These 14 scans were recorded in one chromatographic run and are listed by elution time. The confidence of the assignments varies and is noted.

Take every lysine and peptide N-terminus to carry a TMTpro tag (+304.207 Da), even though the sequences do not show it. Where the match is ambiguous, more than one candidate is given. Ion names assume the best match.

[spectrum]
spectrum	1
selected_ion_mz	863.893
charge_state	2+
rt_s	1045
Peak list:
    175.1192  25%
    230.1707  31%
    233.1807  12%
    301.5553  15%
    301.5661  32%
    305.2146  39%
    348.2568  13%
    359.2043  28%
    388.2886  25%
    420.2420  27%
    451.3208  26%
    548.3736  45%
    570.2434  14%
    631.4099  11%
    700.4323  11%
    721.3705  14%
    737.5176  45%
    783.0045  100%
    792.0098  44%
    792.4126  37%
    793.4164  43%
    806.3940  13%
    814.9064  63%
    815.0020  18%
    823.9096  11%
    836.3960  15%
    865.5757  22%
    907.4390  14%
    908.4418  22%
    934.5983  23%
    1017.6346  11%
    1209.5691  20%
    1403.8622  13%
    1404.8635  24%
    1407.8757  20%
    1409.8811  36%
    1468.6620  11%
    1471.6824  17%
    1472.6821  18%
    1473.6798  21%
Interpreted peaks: y1 +R = 175.1192, y3 +PS = 359.2043, b1 +D = 420.2420, b4 +SVD = 721.3705, b5 +D = 836.3960, y7-H3PO4 = 792.4126, y8-H3PO4 = 907.4390, whole tag = 305.2146, y7-H3PO4 13C = 793.4164, y8-H3PO4 13C = 908.4418
Suggested sequence: DSVDDNHLS[+79.9663]PSR via the M+1 peak (confidence 0.75)
Measured neutral mass: 1725.771 Da (M+1 peak)

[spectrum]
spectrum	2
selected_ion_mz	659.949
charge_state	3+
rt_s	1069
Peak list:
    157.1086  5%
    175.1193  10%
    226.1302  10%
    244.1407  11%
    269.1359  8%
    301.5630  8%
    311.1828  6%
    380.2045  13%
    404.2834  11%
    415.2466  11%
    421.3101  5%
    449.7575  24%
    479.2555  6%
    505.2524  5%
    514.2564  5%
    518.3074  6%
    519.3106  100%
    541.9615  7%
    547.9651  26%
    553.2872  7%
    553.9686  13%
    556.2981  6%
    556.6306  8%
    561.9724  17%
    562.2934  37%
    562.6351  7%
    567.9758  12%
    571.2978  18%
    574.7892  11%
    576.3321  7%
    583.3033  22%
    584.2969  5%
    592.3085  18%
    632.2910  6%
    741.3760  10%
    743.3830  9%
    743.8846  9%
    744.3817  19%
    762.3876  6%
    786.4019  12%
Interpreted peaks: y1 +R = 175.1193, b1 +V = 404.2834, b2 +D = 519.3106, b3 +G = 576.3321, b5++ +PR = 415.2466, y1-H2O = 157.1086, y2-H3PO4 = 244.1407, b6-H3PO4++ = 449.7575, internal-GPR = 311.1828
Suggested sequence: VDGPRS[+79.9663]PS[+79.9663]YGRS[+79.9663]R (confidence 0.50) / VDGPRS[+79.9663]PSY[+79.9663]GRS[+79.9663]R (confidence 0.35) / VDGPRS[+79.9663]PS[+79.9663]Y[+79.9663]GRSR (confidence 0.10)
Protein match: Serine/arginine-rich splicing factor 1 (Srsf1, Q6PDM2) | Position in protein: 194-206 | Measured neutral mass: 1976.825 Da

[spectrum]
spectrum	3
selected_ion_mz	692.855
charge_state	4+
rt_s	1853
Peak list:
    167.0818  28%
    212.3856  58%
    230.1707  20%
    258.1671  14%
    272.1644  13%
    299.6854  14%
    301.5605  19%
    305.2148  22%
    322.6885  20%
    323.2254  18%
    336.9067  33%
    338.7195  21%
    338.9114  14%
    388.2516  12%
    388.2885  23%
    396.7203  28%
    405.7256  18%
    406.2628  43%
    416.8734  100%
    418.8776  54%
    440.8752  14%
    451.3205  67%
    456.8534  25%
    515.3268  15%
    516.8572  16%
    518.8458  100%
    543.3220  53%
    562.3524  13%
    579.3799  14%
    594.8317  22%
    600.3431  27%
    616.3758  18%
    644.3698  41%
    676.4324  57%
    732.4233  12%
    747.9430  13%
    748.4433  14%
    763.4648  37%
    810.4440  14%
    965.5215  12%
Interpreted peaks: y1 +K = 451.3205, y2 +Q = 579.3799, y3 +P = 676.4324, y3++ = 338.7195, y4 +S = 763.4648, y6 +SN[+0.9840] = 965.5215, y8++ +PK = 747.9430, b1 +T = 406.2628, b2 +H = 543.3220, b2++ = 272.1644, b3 +T = 644.3698, b3++ = 322.6885, y2-NH3 = 562.3524, b5-H3PO4 = 810.4440, b5-H3PO4++ = 405.7256, a2 = 515.3268, a3 = 616.3758, internal-PKSN[+0.9840] = 732.4233, whole tag = 305.2148, y8++ 13C = 748.4433
Suggested sequence: THTPS[+79.9663]PT[+79.9663]SPKSN[+0.9840]SPQK via the M+1 peak (confidence 0.90)
Molecular formula: C95[13C]21H192N24[15N]6O42P2 | Theoretical neutral mass: 2766.3812 Da | Protein match: Adenylyl cyclase-associated protein 2 (Cap2, Q9CYT6) | Position in protein: 304-319 | Measured neutral mass: 2767.391 Da (M+1 peak)

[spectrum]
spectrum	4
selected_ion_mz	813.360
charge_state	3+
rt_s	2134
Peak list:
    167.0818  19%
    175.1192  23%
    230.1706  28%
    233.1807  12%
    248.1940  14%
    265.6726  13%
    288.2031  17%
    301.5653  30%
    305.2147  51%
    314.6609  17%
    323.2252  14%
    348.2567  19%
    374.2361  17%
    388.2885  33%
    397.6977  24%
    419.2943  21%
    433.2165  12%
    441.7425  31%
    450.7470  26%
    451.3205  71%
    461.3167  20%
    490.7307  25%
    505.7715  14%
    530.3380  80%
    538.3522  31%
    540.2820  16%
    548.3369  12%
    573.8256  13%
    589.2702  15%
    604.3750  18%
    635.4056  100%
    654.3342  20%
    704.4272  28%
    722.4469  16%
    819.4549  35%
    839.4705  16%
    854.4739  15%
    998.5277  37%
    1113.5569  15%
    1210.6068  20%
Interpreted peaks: y1 +K = 451.3205, y2 +S = 538.3522, y3 +P = 635.4056, b1 +R = 461.3167, b2++ +S[+79.9663] = 314.6609, y4-H3PO4 = 704.4272, y5-H3PO4 = 819.4549, b2-H3PO4 = 530.3380, b2-H3PO4++ = 265.6726, b4-H3PO4++ = 397.6977, b5-H3PO4++ = 433.2165, b6-H3PO4++ = 490.7307, whole tag = 305.2147
Suggested sequence: RS[+79.9663]PS[+79.9663]ADQSLDDS[+79.9663]PSK (confidence 0.95)
Molecular formula: C79[13C]14H157N22[15N]4O43P3 | Theoretical neutral mass: 2437.0462 Da | Protein match: Potassium voltage-gated channel subfamily KQT member 2 (Kcnq2, Q9Z351) | Position in protein: 437-451 | Measured neutral mass: 2437.058 Da

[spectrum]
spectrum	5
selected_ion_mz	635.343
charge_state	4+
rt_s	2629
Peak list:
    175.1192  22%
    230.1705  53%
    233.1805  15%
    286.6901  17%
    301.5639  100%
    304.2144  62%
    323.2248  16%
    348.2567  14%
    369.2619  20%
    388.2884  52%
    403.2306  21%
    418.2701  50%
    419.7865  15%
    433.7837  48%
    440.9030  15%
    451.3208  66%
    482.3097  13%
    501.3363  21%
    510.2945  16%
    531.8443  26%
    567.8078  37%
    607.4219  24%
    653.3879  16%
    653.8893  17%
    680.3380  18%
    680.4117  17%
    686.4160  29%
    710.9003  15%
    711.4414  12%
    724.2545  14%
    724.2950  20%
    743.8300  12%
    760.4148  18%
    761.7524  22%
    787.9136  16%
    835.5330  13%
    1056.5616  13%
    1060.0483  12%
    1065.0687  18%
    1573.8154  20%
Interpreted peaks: y1 +K = 451.3208, y2 +R = 607.4219, y2++ = 304.2144, y4 +LD = 835.5330, y4++ = 418.2701, b1++ +K = 369.2619, b2++ +E = 433.7837, b3++ +P = 482.3097, b4++ +V = 531.8443, b6++ +QD = 653.3879, b7++ +D = 710.9003, y6-H3PO4++ = 510.2945, y7-H3PO4++ = 567.8078, y11-H3PO4 = 1573.8154, b6++ 13C = 653.8893
Suggested sequence: KEPVQDDS[+79.9663]DLDRK via the M+1 peak (confidence 0.99)
Molecular formula: C87[13C]21H181N22[15N]6O38P | Theoretical neutral mass: 2536.3356 Da | Protein match: Cytoplasmic dynein 1 intermediate chain 1 (Dync1i1, O88485) | Position in protein: 43-55 | Measured neutral mass: 2537.343 Da (M+1 peak)

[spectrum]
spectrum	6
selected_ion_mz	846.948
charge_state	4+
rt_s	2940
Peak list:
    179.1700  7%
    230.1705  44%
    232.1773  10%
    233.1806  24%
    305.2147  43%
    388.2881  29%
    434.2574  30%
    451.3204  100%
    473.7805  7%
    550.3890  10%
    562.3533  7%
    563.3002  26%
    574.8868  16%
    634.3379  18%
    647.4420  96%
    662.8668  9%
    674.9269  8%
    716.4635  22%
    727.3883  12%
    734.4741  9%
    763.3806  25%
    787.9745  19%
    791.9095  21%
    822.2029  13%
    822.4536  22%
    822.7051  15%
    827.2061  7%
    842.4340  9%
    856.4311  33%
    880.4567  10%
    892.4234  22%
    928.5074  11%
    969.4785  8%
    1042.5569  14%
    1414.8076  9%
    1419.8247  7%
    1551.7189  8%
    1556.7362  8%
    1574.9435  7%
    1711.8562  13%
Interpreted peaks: y1 +K = 451.3204, y2 +V = 550.3890, y3 +P = 647.4420, b1 +E = 434.2574, b2 +E = 563.3002, b3 +A = 634.3379, b4 +E = 763.3806, b5 +E = 892.4234, b6++ +K = 662.8668, b7++ +E = 727.3883, b8++ +E = 791.9095, b9 +E = 1711.8562, b9++ = 856.4311, b11++ +PE = 969.4785, y4-H3PO4 = 716.4635, y5-H3PO4++ = 574.8868, y7-H3PO4++ = 674.9269, y9-H3PO4 = 1574.9435, y9-H3PO4++ = 787.9745, p-H3PO4++++ = 822.2029, p-NH3++++ = 842.4340, internal-EK = 562.3533, whole tag = 305.2147, p-H3PO4++++ 13C = 822.4536, p-H3PO4++++ 13C2 = 822.7051
Suggested sequence: EEAEEKEEEPEAEKS[+79.9663]PVK via the M+1 peak (confidence 0.99)
Molecular formula: C119[13C]28H240N25[15N]8O53P | Theoretical neutral mass: 3382.7539 Da | Protein match: Neurofilament medium polypeptide (Nefm, P08553) | Position in protein: 488-505 | Measured neutral mass: 3383.763 Da (M+1 peak)

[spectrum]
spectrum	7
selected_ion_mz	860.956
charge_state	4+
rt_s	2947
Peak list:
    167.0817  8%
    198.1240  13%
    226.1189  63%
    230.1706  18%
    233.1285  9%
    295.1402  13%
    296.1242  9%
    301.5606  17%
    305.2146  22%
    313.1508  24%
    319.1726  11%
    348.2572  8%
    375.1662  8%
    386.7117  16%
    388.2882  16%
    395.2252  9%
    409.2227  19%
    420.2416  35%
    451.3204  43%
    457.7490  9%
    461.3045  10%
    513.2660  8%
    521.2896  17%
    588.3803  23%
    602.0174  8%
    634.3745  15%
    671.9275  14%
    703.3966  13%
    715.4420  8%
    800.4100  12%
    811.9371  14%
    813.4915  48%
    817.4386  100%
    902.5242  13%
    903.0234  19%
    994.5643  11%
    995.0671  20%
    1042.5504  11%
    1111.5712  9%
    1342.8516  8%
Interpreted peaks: y1 +K = 451.3204, y2 +H = 588.3803, y4 +PQ = 813.4915, y6 +PK = 1342.8516, y6++ = 671.9275, y7++ +S = 715.4420, y10++ +PYN = 902.5242, y10+++ = 602.0174, y12++ +PS = 994.5643, b1 +D = 420.2416, b2 +T = 521.2896, b3 +L = 634.3745, b4-H3PO4 = 703.3966, b5-H3PO4 = 817.4386, b7-H3PO4 = 1042.5504, internal-PQ-CO = 198.1240, internal-PQ = 226.1189, internal-PQS-H2O = 295.1402, internal-PQS = 313.1508, internal-PYN = 375.1662, whole tag = 305.2146, y10++ 13C = 903.0234, y12++ 13C = 995.0671
Suggested sequence: DTLS[+79.9663]NPQSPQPSPYNSPKPQHK via the M+1 peak (confidence 0.98)
Molecular formula: C130[13C]21H239N34[15N]6O48P | Theoretical neutral mass: 3438.7755 Da | Protein match: E3 ubiquitin-protein ligase NEDD4-like (Nedd4l, Q8CFI0) | Position in protein: 501-522 | Measured neutral mass: 3439.795 Da (M+1 peak)

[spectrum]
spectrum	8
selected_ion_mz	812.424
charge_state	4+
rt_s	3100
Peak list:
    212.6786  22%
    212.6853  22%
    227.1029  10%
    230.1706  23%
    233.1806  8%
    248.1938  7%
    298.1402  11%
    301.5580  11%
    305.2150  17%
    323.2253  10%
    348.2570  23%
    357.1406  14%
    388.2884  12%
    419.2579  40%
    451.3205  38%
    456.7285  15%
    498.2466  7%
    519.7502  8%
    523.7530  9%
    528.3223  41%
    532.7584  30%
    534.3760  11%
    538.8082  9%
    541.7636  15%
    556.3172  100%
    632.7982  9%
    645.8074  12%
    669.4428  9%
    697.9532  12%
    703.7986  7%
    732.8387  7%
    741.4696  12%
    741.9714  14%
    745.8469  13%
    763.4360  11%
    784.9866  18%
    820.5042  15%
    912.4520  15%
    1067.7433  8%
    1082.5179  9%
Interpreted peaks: y1 +K = 451.3205, y4 +ALK = 1067.7433, y4++ = 534.3760, y8++ = 669.4428, y9++ +G = 697.9532, y10++ +S = 741.4696, y11++ +S = 784.9866, y12++ +A = 820.5042, b1 +N = 419.2579, b2 +H = 556.3172, b6 = 912.4520, b6++ = 456.7285, b10++ = 703.7986, b7-H2O++ = 498.2466, b8-H3PO4 = 1082.5179, b8-H3PO4++ = 541.7636, a2 = 528.3223, internal-PE = 227.1029, internal-PEA = 298.1402, internal-PGSD = 357.1406, whole tag = 305.2150, y10++ 13C = 741.9714
Suggested sequence: NHPGSDTS[+79.9663]PEAEASSGGGGVALKK via the M+1 peak (confidence 0.50) / NHPGSDT[+79.9663]SPEAEASSGGGGVALKK via the M+1 peak (confidence 0.45)
Protein match: Large neutral amino acids transporter small subunit 2 (Slc7a8, Q9QXW9) | Position in protein: 14-37 | Measured neutral mass: 3245.667 Da (M+1 peak)

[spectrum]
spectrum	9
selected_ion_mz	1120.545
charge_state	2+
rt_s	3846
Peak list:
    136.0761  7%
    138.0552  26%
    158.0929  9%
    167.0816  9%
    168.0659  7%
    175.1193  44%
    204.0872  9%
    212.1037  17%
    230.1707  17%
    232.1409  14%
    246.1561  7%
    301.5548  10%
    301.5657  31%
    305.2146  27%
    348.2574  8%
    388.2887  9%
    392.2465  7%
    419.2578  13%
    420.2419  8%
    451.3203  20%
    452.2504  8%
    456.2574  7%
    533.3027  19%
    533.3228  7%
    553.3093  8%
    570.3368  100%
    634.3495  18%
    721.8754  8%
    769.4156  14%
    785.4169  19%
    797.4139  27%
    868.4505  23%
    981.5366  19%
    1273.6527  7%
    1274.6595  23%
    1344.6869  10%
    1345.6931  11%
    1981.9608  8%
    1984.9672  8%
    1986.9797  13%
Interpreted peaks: y1 +R = 175.1193, y2 +A = 246.1561, y5 +PNL = 570.3368, b1 +N = 419.2578, b2 +N = 533.3027, b3 +T = 634.3495, b4 +Y = 797.4139, b5 +A = 868.4505, y1-NH3 = 158.0929, y4-NH3 = 456.2574, y5-NH3 = 553.3093, y12-H3PO4 = 1273.6527, y13-H3PO4 = 1344.6869, a4 = 769.4156, internal-PN = 212.1037, Y immonium = 136.0761, whole tag = 305.2146, y12-H3PO4 13C = 1274.6595, y13-H3PO4 13C = 1345.6931
Suggested sequence: NNTYAPTATSYT[+79.9663]PNLAR via the M+1 peak (confidence 0.65) / NNTYAPTATS[+79.9663]YTPNLAR via the M+1 peak (confidence 0.10) / NNTYAPTAT[+79.9663]SYTPNLAR via the M+1 peak (confidence 0.10) / NNTYAPT[+79.9663]ATSYTPNLAR via the M+1 peak (confidence 0.10)
Protein match: Gamma-aminobutyric acid receptor subunit alpha-1 (Gabra1, P62812) | Position in protein: 364-380 | Measured neutral mass: 2239.075 Da (M+1 peak)

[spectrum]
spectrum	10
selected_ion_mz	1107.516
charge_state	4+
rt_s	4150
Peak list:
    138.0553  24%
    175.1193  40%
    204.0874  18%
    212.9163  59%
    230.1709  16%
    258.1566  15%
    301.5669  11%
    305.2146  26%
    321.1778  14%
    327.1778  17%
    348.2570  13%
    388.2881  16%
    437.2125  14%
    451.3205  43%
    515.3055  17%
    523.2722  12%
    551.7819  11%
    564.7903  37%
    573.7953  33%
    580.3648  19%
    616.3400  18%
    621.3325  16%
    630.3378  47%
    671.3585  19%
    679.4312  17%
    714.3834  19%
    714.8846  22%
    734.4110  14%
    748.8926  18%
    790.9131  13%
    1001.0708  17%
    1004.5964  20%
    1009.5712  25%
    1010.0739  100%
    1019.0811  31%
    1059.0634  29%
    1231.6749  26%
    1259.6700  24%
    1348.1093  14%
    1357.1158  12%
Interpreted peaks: y1 +R = 175.1193, y4 +PSR = 515.3055, y4++ = 258.1566, b4 = 734.4110, b7++ +HSS = 523.2722, b8++ +T = 573.7953, b9 +L = 1259.6700, b9++ = 630.3378, b11++ +PA = 714.3834, y6-H3PO4 = 671.3585, y8-H3PO4++ = 437.2125, b8-H2O++ = 564.7903, b9-H2O++ = 621.3325, b12-H2O++ = 748.8926, a9 = 1231.6749, whole tag = 305.2146, b11++ 13C = 714.8846
Suggested sequence: SRGEHSSTLPASTPSYTSGTSPTSLSSLEEDSDSS[+79.9663]PSRR via the M+2 peak (confidence 0.50) / SRGEHSSTLPASTPSYTSGTSPTSLSSLEEDSDS[+79.9663]SPSRR via the M+2 peak (confidence 0.05)
Measured neutral mass: 4426.035 Da (M+2 peak)

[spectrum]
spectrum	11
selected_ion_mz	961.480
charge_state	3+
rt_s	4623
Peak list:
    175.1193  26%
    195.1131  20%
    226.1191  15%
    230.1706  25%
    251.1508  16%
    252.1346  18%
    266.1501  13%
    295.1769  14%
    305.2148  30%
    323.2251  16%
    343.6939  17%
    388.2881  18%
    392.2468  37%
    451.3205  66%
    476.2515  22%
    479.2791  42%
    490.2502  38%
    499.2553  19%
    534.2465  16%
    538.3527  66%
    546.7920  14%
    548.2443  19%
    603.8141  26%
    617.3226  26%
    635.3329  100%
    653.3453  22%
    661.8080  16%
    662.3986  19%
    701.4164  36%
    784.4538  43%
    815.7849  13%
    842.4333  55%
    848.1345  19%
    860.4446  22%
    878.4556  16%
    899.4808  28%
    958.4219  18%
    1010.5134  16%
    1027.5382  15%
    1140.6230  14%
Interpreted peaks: y1 +K = 451.3205, y2 +S = 538.3527, y3 +Y = 701.4164, b1 +S = 392.2468, b2 +S = 479.2791, b6 = 958.4219, b7++ +H = 548.2443, b9++ +LN = 661.8080, y4-CH4SO = 784.4538, y5-CH4SO = 899.4808, y6-CH4SO = 1027.5382, y7-CH4SO = 1140.6230, b4-H3PO4 = 635.3329, b6-H3PO4 = 860.4446, b7-H3PO4++ = 499.2553, internal-PQ = 226.1191, internal-HL = 251.1508, whole tag = 305.2148
Suggested sequence: SSSS[+79.9663]PQHLNVQQLQDM[+15.9949]YSK via the M+1 peak (confidence 0.60) / SSS[+79.9663]SPQHLNVQQLQDM[+15.9949]YSK via the M+1 peak (confidence 0.10)
Measured neutral mass: 2881.418 Da (M+1 peak)

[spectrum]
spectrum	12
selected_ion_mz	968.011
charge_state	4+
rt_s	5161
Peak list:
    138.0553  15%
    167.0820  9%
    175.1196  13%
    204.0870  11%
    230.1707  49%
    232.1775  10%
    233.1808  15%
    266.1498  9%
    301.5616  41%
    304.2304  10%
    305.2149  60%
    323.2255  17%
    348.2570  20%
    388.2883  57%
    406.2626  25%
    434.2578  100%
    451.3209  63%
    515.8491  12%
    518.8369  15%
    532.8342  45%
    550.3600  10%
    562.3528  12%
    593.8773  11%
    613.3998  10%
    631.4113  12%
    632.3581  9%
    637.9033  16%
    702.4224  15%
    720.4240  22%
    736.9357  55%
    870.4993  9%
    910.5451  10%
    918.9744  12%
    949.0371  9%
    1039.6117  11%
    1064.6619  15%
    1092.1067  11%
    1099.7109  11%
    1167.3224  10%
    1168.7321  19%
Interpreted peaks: y1 +K = 451.3209, y3++ +FK = 515.8491, b1 +E = 434.2578, b3 +PT = 632.3581, b4 +K = 1064.6619, b4++ = 532.8342, b6++ +PL = 637.9033, b7++ +E = 702.4224, y4-H3PO4 = 1099.7109, y4-H3PO4++ = 550.3600, y5-H3PO4++ = 593.8773, b8-H3PO4++ = 736.9357, a1 = 406.2626, internal-PTK-H2O = 613.3998, internal-PTK = 631.4113, whole tag = 305.2149
Suggested sequence: EPTKPLES[+79.9663]PTSPVSNETTSS[+79.9663]FKK via the M+1 peak (confidence 0.75) / EPTKPLESPTS[+79.9663]PVSNETTSS[+79.9663]FKK via the M+1 peak (confidence 0.05)
Measured neutral mass: 3868.015 Da (M+1 peak)

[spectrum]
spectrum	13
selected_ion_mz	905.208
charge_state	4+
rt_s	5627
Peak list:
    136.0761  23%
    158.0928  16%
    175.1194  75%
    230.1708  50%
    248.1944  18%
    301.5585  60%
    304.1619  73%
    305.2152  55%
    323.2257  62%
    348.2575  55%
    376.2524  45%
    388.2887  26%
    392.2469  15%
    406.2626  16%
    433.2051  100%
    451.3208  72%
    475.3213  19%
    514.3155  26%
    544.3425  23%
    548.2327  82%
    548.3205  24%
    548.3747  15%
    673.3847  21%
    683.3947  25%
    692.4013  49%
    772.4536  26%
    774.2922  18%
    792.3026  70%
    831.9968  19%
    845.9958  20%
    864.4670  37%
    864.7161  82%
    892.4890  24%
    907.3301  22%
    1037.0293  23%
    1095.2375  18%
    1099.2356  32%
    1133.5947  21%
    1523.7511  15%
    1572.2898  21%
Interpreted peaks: y1 +R = 175.1194, y2 +E = 304.1619, y3 +E = 433.2051, y4 +D = 548.2327, y6 +ED = 792.3026, y7 +D = 907.3301, y10 +AIK = 1523.7511, b1 +A = 376.2524, b2 +V = 475.3213, y1-NH3 = 158.0928, y6-H2O = 774.2922, y26-H3PO4++ = 1572.2898, b3-H3PO4 = 544.3425, b4-H3PO4 = 673.3847, b5-H3PO4 = 772.4536, b7-H3PO4++ = 514.3155, b11-H3PO4++ = 692.4013, b14-H3PO4++ = 845.9958, a1 = 348.2575, whole tag = 305.2152
Suggested sequence: AVS[+79.9663]EVVRPASTPPIM[+15.9949]ASAIKDEDDEER via the M+1 peak (confidence 0.99)
Molecular formula: C138[13C]14H253N36[15N]4O56PS | Theoretical neutral mass: 3615.7989 Da | Protein match: SRC kinase signaling inhibitor 1 (Srcin1, Q9QWI6) | Position in protein: 1125-1151 | Measured neutral mass: 3616.803 Da (M+1 peak)

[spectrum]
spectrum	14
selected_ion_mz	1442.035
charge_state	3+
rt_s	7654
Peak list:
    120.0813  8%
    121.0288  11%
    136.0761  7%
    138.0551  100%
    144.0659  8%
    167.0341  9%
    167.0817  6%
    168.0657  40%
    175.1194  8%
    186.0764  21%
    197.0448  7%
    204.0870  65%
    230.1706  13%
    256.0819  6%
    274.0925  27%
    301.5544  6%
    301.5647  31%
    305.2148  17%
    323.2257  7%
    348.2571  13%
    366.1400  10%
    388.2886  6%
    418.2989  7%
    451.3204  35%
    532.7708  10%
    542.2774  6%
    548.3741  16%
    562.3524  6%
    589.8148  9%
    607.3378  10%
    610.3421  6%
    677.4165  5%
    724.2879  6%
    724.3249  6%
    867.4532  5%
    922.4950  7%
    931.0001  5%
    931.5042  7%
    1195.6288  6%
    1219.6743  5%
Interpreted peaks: y1 +K = 451.3204, y2 +P = 548.3741, y3 +E = 677.4165, b4 = 607.3378, b6 +PY = 867.4532, b9 +NTL = 1195.6288, y8-H3PO4 = 1219.6743, y8-H3PO4++ = 610.3421, y14-H3PO4++ = 931.0001, F immonium = 120.0813, Y immonium = 136.0761, whole tag = 305.2148, y14-H3PO4++ 13C = 931.5042
Suggested sequence: GGTSPYNTLIAESVGFNPSS[+79.9663]PPVFNSPGS[+79.9663]YREPK via the M+2 peak (confidence 0.30) / GGTSPYNTLIAES[+79.9663]VGFNPSSPPVFNSPGS[+79.9663]YREPK via the M+2 peak (confidence 0.05) / GGTSPYNTLIAESVGFNPS[+79.9663]SPPVFNSPGS[+79.9663]YREPK via the M+2 peak (confidence 0.05) / GGTSPYNTLIAESVGFNPSSPPVFNS[+79.9663]PGS[+79.9663]YREPK via the M+2 peak (confidence 0.05)
Measured neutral mass: 4323.083 Da (M+2 peak)

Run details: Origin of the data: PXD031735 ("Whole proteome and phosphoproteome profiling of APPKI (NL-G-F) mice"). Sample source (organism): Mus musculus. The sample: material: brain. Digestion was done with trypsin. How were the spectra acquired? On Q Exactive HF, using HCD.